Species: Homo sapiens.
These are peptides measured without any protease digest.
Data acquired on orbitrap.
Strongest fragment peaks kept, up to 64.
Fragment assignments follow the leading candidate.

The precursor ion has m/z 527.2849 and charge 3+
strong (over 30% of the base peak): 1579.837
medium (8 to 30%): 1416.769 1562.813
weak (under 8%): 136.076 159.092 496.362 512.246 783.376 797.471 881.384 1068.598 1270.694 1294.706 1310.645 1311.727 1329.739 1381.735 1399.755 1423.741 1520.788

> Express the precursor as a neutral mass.
From (m/z − 1.00728) × 3 we get 1578.833 Da.

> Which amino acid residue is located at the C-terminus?
Tyrosine, symbol Y.

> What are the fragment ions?
512.246	y4
783.376	y6
1310.645	y10
1423.741	y11
496.362	b4
797.471	b6
1068.598	b8
1311.727	b10
881.384	y7-NH3
1294.706	b10-NH3
1381.735	b11-NH3
1579.837	precursor
136.076	imm. Y
159.092	imm. W

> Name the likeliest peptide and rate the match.
RILLWDRDSRSY 99%

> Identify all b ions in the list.
b4, b6, b8 and b10.